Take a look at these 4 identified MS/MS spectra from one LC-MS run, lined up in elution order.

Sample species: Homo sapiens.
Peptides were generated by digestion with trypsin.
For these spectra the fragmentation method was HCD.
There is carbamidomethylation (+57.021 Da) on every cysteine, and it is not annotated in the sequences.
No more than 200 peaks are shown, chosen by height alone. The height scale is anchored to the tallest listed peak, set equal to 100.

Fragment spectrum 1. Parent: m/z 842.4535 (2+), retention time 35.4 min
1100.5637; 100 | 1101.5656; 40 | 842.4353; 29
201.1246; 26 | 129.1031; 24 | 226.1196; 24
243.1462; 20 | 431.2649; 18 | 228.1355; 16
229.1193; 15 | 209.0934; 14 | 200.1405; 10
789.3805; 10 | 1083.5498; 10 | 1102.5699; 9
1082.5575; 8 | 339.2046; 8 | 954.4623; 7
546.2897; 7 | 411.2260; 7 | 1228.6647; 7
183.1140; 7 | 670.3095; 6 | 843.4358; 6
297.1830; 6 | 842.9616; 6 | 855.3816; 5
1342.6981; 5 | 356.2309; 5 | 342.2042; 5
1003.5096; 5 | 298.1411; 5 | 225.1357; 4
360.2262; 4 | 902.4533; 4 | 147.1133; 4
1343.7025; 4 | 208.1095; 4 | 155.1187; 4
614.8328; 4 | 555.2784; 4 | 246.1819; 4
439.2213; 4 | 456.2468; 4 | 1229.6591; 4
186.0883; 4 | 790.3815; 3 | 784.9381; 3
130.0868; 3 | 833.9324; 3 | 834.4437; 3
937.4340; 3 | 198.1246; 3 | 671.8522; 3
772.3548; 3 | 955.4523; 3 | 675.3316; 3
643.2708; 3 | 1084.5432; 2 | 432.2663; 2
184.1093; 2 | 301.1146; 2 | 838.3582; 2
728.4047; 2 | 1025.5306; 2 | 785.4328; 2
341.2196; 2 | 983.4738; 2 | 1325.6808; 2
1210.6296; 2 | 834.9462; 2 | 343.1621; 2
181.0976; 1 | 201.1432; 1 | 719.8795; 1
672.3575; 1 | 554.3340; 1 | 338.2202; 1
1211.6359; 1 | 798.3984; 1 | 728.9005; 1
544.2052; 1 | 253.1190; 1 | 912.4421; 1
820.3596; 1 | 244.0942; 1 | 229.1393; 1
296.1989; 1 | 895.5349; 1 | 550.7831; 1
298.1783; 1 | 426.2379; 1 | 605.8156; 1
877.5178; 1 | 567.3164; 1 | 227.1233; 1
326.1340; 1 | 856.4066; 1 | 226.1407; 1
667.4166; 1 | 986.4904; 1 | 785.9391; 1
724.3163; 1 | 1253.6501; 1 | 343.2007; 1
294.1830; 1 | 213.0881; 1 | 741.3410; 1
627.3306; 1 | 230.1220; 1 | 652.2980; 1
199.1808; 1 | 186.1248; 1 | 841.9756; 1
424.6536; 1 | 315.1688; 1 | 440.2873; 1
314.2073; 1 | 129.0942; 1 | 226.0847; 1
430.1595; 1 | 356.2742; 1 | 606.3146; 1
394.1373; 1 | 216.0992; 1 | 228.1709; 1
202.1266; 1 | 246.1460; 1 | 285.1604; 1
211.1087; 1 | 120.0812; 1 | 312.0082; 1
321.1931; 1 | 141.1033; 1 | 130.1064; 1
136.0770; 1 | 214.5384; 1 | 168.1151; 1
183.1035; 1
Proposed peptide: N[Deamidated]IINKPTINEDANVK
How sure: high, 99%
Formula: C72H122N20O26
Peak assignments:
| m/z | ion |
|---|---|
| 147.11 | y1 |
| 246.18 | y2 |
| 360.23 | y3 |
| 431.26 | y4 |
| 546.29 | y5 |
| 675.33 | y6 |
| 789.38 | y7 |
| 902.45 | y8 |
| 1003.51 | y9 |
| 1100.56 | y10 |
| 550.78 | y10++ |
| 1228.66 | y11 |
| 614.83 | y11++ |
| 1342.70 | y12 |
| 671.85 | y12++ |
| 728.40 | y13++ |
| 784.94 | y14++ |
| 229.12 | b2 |
| 342.20 | b3 |
| 456.25 | b4 |
| 895.53 | b8 |
| 1253.65 | b11 |
| 627.33 | b11++ |
| 129.10 | y1-H2O |
| 130.09 | y1-NH3 |
| 228.17 | y2-H2O |
| 343.20 | y3-NH3 |
| 772.35 | y7-NH3 |
| 986.49 | y9-NH3 |
| 1082.56 | y10-H2O |
| 1083.55 | y10-NH3 |
| 1210.63 | y11-H2O |
| 1325.68 | y12-NH3 |
| 719.88 | y13-NH3++ |
| 211.11 | b2-H2O |
| 439.22 | b4-NH3 |
| 567.32 | b5-NH3 |
| 877.52 | b8-H2O |
| 201.12 | a2 |
| 314.21 | a3 |
| 833.93 | p-NH3++ |
| 186.09 | int(AN) |
| 200.14 | int(IN-CO) |
| 216.10 | int(NE-CO) |
| 226.08 | int(NE-H2O) |
| 228.14 | int(IN) |
| 243.15 | int(NK) |
| 244.09 | int(NE) |
| 301.11 | int(DAN) |
| 341.22 | int(IIN) |
| 356.23 | int(INK) |
| 426.24 | int(PTIN) |
| 430.16 | int(NEDA) |
| 440.29 | int(KPTI) |
| 555.28 | int(PTINE) |
| 670.31 | int(PTINED) |
| 130.11 | y1-H2O isotope |
| 201.14 | int(IN-CO) isotope |
| 202.13 | a2 isotope |
| 229.14 | int(IN) isotope |
| 230.12 | b2 isotope |
| 432.27 | y4 isotope |
| 672.36 | y12++ isotope |
| 728.90 | y13++ isotope |
| 785.43 | y14++ isotope |
| 785.94 | y14++ 2nd isotope |
| 790.38 | y7 isotope |
| 1101.57 | y10 isotope |
| 1102.57 | y10 2nd isotope |
| 1211.64 | y11-H2O isotope |
| 1229.66 | y11 isotope |
| 1343.70 | y12 isotope |

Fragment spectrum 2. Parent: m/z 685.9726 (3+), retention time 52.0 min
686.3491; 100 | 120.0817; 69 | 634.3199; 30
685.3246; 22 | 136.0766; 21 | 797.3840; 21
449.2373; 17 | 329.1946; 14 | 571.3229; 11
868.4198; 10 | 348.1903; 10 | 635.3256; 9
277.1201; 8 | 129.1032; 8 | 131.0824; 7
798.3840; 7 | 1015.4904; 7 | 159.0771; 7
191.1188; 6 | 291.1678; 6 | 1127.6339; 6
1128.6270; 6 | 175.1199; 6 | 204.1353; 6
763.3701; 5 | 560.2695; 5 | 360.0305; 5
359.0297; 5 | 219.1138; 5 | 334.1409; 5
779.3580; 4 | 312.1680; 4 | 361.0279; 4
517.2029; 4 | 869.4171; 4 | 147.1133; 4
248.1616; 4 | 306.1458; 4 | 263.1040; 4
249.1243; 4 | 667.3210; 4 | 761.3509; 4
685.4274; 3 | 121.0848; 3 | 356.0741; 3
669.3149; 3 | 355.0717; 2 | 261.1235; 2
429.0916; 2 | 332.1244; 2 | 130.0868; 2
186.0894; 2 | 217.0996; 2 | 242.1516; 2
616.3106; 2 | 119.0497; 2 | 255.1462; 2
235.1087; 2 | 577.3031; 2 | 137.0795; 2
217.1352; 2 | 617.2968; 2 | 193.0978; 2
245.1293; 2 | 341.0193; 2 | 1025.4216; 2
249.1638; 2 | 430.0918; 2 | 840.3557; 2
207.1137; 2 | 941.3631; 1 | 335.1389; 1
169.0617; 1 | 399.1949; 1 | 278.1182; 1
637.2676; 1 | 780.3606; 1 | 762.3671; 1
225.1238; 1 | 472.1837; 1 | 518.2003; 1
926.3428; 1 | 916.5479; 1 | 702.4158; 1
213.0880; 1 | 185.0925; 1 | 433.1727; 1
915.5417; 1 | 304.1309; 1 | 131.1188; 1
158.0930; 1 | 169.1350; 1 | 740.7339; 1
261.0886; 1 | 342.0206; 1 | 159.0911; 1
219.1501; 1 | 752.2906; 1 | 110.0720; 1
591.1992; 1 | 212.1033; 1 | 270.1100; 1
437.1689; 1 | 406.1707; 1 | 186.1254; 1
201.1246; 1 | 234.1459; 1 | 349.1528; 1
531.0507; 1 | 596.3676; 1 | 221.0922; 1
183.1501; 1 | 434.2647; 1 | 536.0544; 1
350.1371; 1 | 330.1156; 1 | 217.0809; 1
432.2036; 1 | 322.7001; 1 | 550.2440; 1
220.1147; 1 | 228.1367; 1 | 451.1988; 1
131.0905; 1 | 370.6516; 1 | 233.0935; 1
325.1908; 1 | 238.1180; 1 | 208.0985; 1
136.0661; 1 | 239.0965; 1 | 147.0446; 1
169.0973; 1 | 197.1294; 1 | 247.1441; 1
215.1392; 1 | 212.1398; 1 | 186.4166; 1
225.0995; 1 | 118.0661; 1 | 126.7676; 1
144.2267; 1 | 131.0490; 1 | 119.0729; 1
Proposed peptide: AFEGFN[Deamidated]TCLFAYGQTGSGK
How sure: fairly high, 85%
Next best: AFEGFNTCLFAYGQTGSGK with an M+1 precursor [very low, 5%]
Formula: C92H130N22O30S
Peak assignments for the first candidate:
| m/z | ion |
|---|---|
| 147.11 | y1 |
| 204.14 | y2 |
| 291.17 | y3 |
| 348.19 | y4 |
| 449.24 | y5 |
| 225.12 | y5++ |
| 577.30 | y6 |
| 634.32 | y7 |
| 797.38 | y8 |
| 399.19 | y8++ |
| 868.42 | y9 |
| 1015.49 | y10 |
| 219.11 | b2 |
| 129.10 | y1-H2O |
| 130.09 | y1-NH3 |
| 186.13 | y2-H2O |
| 560.27 | y6-NH3 |
| 616.31 | y7-H2O |
| 617.30 | y7-NH3 |
| 191.12 | a2 |
| 131.08 | int(TG-CO) |
| 158.09 | int(GQ-CO) |
| 159.08 | int(TG) |
| 186.09 | int(GQ) |
| 193.10 | int(YG-CO) |
| 207.11 | int(AY-CO) |
| 217.08 | int(N[Deamidated]T) |
| 221.09 | int(YG) |
| 235.11 | int(AY) |
| 249.12 | int(FE-CO) |
| 263.10 | int(FN[Deamidated]) |
| 277.12 | int(FE) |
| 334.14 | int(FEG) |
| 349.15 | int(YGQ) |
| 120.08 | Imm-F |
| 136.08 | Imm-Y |
| 121.08 | Imm-F isotope |
| 137.08 | Imm-Y isotope |
| 220.11 | b2 isotope |
| 635.33 | y7 isotope |
| 798.38 | y8 isotope |
| 869.42 | y9 isotope |

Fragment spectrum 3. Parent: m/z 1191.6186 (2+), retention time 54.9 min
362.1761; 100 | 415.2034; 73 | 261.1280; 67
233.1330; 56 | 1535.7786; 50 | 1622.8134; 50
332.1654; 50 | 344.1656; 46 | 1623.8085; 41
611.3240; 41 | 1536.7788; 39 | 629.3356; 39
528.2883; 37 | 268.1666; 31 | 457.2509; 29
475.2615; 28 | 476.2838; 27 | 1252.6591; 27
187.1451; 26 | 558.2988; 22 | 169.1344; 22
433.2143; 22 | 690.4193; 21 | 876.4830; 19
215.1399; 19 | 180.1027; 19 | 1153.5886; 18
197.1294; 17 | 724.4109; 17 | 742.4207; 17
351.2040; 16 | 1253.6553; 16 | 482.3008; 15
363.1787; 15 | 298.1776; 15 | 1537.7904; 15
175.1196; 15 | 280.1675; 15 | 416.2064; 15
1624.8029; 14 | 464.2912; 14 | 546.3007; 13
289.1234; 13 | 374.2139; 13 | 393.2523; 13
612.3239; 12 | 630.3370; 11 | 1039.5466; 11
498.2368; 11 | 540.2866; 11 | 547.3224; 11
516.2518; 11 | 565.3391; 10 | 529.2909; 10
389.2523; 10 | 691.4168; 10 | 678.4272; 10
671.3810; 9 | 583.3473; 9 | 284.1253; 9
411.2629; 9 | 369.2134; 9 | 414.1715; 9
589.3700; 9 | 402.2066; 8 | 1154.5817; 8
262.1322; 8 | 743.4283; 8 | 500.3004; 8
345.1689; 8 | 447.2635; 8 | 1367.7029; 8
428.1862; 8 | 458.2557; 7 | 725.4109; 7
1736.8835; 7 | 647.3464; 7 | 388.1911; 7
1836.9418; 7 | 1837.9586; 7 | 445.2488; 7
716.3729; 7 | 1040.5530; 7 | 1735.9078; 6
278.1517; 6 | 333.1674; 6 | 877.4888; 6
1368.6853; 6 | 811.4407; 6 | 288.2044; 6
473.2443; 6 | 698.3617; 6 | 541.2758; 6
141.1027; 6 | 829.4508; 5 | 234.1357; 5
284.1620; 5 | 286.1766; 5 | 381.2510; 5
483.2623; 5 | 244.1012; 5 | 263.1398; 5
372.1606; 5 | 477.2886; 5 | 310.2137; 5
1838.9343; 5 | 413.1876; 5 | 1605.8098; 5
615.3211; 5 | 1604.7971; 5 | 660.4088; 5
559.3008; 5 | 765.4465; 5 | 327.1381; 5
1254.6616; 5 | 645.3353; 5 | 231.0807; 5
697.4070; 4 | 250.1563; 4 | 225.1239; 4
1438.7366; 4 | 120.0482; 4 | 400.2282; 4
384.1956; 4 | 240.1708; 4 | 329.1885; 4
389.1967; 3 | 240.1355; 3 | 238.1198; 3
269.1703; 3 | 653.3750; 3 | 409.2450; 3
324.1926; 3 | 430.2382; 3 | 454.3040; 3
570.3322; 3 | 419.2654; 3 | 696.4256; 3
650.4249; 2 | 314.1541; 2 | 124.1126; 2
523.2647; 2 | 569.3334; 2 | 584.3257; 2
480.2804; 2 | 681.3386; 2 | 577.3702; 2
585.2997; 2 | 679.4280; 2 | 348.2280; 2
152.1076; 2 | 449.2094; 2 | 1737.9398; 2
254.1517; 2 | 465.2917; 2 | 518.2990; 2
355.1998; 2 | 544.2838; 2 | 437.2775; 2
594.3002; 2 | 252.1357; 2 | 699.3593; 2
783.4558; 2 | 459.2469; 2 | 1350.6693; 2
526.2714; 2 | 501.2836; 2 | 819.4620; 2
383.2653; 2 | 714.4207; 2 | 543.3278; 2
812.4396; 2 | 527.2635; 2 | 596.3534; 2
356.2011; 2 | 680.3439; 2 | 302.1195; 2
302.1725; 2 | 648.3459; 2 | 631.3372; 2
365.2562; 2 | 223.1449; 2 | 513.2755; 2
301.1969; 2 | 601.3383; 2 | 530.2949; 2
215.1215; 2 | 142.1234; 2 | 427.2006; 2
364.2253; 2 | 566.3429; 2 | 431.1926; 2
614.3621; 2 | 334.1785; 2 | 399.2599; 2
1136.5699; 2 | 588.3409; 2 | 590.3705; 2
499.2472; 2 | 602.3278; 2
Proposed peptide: TIM[Oxidation]IATISPADVNYGETLSTLR
How sure: high, 99%
Formula: C103H172N26O36S
Peak assignments:
| m/z | ion |
|---|---|
| 175.12 | y1 |
| 288.20 | y2 |
| 389.25 | y3 |
| 476.28 | y4 |
| 589.37 | y5 |
| 690.42 | y6 |
| 819.46 | y7 |
| 876.48 | y8 |
| 1039.55 | y9 |
| 1153.59 | y10 |
| 1252.66 | y11 |
| 1438.74 | y13 |
| 1535.78 | y14 |
| 1622.81 | y15 |
| 1735.91 | y16 |
| 1836.94 | y17 |
| 215.14 | b2 |
| 362.18 | b3 |
| 475.26 | b4 |
| 546.30 | b5 |
| 647.35 | b6 |
| 1136.57 | y10-NH3 |
| 1350.67 | y12-NH3 |
| 1604.80 | y15-H2O |
| 197.13 | b2-H2O |
| 298.18 | b3-CH4SO |
| 344.17 | b3-H2O |
| 411.26 | b4-CH4SO |
| 457.25 | b4-H2O |
| 482.30 | b5-CH4SO |
| 528.29 | b5-H2O |
| 583.35 | b6-CH4SO |
| 629.34 | b6-H2O |
| 742.42 | b7-H2O |
| 829.45 | b8-H2O |
| 187.15 | a2 |
| 334.18 | a3 |
| 447.26 | a4 |
| 233.13 | int(IM[Oxidation]-CO) |
| 261.13 | int(IM[Oxidation]) |
| 268.17 | int(IAT-H2O) |
| 284.13 | int(PAD) |
| 284.16 | int(TIS-H2O) |
| 286.18 | int(IAT) |
| 302.17 | int(TIS) |
| 332.17 | int(M[Oxidation]IA) |
| 369.21 | int(ISPA) |
| 374.21 | int(IM[Oxidation]I) |
| 399.26 | int(IATI) |
| 433.21 | int(M[Oxidation]IAT) |
| 445.25 | int(IM[Oxidation]IA) |
| 234.14 | int(IM[Oxidation]-CO) isotope |
| 262.13 | int(IM[Oxidation]) isotope |
| 269.17 | int(IAT-H2O) isotope |
| 333.17 | int(M[Oxidation]IA) isotope |
| 345.17 | b3-H2O isotope |
| 363.18 | b3 isotope |
| 458.26 | b4-H2O isotope |
| 477.29 | y4 isotope |
| 529.29 | b5-H2O isotope |
| 530.29 | b5-H2O 2nd isotope |
| 590.37 | y5 isotope |
| 630.34 | b6-H2O isotope |
| 631.34 | b6-H2O 2nd isotope |
| 648.35 | b6 isotope |
| 691.42 | y6 isotope |
| 743.43 | b7-H2O isotope |
| 877.49 | y8 isotope |
| 1040.55 | y9 isotope |
| 1253.66 | y11 isotope |
| 1254.66 | y11 2nd isotope |
| 1536.78 | y14 isotope |
| 1537.79 | y14 2nd isotope |
| 1605.81 | y15-H2O isotope |
| 1623.81 | y15 isotope |
| 1624.80 | y15 2nd isotope |
| 1837.96 | y17 isotope |

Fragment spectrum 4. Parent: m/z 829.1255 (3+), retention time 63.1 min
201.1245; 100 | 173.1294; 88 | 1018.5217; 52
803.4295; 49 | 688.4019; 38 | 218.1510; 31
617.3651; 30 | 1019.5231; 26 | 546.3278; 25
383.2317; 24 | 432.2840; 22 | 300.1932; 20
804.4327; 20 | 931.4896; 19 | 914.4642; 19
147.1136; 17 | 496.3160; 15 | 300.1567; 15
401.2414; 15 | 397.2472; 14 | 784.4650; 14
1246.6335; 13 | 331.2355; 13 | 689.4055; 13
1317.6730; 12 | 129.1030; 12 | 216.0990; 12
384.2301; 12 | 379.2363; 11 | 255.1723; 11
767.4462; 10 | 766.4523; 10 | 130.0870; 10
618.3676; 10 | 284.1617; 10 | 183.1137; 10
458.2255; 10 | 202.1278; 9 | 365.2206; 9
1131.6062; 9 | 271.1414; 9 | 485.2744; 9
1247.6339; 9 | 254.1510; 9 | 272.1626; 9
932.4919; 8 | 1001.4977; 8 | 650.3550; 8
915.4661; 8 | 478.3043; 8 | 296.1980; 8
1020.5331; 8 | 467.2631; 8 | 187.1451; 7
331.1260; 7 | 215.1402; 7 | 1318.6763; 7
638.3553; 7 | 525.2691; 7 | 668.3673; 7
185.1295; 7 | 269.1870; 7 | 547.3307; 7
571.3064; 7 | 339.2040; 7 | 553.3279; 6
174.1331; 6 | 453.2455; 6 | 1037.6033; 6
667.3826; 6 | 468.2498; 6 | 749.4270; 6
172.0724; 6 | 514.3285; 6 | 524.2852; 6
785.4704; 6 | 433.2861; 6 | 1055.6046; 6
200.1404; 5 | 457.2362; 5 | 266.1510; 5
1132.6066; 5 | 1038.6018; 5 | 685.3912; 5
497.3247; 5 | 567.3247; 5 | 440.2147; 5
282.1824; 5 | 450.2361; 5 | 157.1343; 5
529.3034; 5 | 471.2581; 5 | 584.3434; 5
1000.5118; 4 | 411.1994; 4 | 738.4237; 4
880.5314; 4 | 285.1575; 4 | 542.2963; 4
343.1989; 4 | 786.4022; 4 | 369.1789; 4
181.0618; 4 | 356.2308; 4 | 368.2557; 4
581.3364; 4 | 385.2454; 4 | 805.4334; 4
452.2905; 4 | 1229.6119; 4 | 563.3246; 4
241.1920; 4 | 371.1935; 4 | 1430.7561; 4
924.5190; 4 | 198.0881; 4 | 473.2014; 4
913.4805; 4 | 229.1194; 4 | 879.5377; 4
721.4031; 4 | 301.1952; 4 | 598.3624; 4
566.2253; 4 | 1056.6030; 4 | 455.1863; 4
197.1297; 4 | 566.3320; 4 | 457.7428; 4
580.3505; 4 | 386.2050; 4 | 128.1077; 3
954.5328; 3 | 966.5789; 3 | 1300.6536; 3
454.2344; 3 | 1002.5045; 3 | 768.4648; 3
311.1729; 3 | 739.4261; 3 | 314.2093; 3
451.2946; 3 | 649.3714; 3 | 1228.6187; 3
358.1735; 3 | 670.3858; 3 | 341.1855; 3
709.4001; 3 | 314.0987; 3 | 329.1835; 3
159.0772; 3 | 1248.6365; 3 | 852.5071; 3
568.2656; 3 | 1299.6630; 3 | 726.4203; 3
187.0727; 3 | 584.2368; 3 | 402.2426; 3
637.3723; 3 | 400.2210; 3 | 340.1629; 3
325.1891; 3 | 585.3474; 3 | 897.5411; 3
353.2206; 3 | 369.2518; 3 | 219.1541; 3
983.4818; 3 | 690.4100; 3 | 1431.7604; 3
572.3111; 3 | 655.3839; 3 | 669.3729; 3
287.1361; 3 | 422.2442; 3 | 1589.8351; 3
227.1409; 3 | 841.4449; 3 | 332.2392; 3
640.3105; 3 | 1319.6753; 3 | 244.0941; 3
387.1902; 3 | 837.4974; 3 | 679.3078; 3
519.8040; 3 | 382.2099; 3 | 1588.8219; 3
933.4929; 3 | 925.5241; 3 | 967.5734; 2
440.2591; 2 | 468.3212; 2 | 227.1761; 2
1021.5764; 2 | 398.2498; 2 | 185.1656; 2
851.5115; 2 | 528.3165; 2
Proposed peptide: SLVTLGNVISALADLSQDAANTLAK
How sure: high, 99%
Formula: C107H185N29O38
Peak assignments:
| m/z | ion |
|---|---|
| 147.11 | y1 |
| 218.15 | y2 |
| 331.24 | y3 |
| 432.28 | y4 |
| 546.33 | y5 |
| 617.37 | y6 |
| 688.40 | y7 |
| 803.43 | y8 |
| 931.49 | y9 |
| 1018.52 | y10 |
| 1131.61 | y11 |
| 1246.63 | y12 |
| 1317.67 | y13 |
| 1430.76 | y14 |
| 1588.82 | y16 |
| 201.12 | b2 |
| 300.19 | b3 |
| 401.24 | b4 |
| 514.33 | b5 |
| 685.39 | b7 |
| 784.47 | b8 |
| 897.54 | b9 |
| 129.10 | y1-H2O |
| 130.09 | y1-NH3 |
| 200.14 | y2-H2O |
| 314.21 | y3-NH3 |
| 528.32 | y5-H2O |
| 529.30 | y5-NH3 |
| 670.39 | y7-H2O |
| 786.40 | y8-NH3 |
| 913.48 | y9-H2O |
| 914.46 | y9-NH3 |
| 1000.51 | y10-H2O |
| 1001.50 | y10-NH3 |
| 1228.62 | y12-H2O |
| 1229.61 | y12-NH3 |
| 1299.66 | y13-H2O |
| 1300.65 | y13-NH3 |
| 183.11 | b2-H2O |
| 282.18 | b3-H2O |
| 383.23 | b4-H2O |
| 496.32 | b5-H2O |
| 667.38 | b7-H2O |
| 668.37 | b7-NH3 |
| 766.45 | b8-H2O |
| 879.54 | b9-H2O |
| 1037.60 | b11-H2O |
| 173.13 | a2 |
| 157.13 | int(AL-CO) |
| 159.08 | int(SA) |
| 172.07 | int(GN) |
| 185.13 | int(AL) |
| 187.07 | int(AD) |
| 187.15 | int(TL-CO) |
| 197.13 | int(TL-H2O) |
| 198.09 | int(SQ-H2O) |
| 215.14 | int(TL) |
| 216.10 | int(SQ) |
| 229.12 | int(DL) |
| 244.09 | int(QD) |
| 254.15 | int(TLG-H2O) |
| 271.14 | int(GNV) |
| 272.16 | int(TLG) |
| 285.16 | int(LGN) |
| 287.14 | int(ANT) |
| 300.16 | int(LAD) |
| 311.17 | int(LSQ-H2O) |
| 329.18 | int(LSQ) |
| 331.13 | int(SQD) |
| 343.20 | int(SALA) |
| 358.17 | int(AANT) |
| 371.19 | int(ALAD) |
| 385.25 | int(ISAL) |
| 386.21 | int(TLGN) |
| 387.19 | int(ADLS) |
| 400.22 | int(ANTL) |
| 174.13 | a2 isotope |
| 202.13 | b2 isotope |
| 219.15 | y2 isotope |
| 301.20 | b3 isotope |
| 332.24 | y3 isotope |
| 402.24 | b4 isotope |
| 433.29 | y4 isotope |
| 547.33 | y5 isotope |
| 618.37 | y6 isotope |
| 669.37 | b7-NH3 isotope |
| 689.41 | y7 isotope |
| 690.41 | y7 2nd isotope |
| 785.47 | b8 isotope |
| 804.43 | y8 isotope |
| 805.43 | y8 2nd isotope |
| 915.47 | y9-NH3 isotope |
| 932.49 | y9 isotope |
| 933.49 | y9 2nd isotope |
| 1002.50 | y10-NH3 isotope |
| 1019.52 | y10 isotope |
| 1020.53 | y10 2nd isotope |
| 1038.60 | b11-H2O isotope |
| 1132.61 | y11 isotope |
| 1247.63 | y12 isotope |
| 1248.64 | y12 2nd isotope |
| 1318.68 | y13 isotope |
| 1319.68 | y13 2nd isotope |
| 1431.76 | y14 isotope |
| 1589.84 | y16 isotope |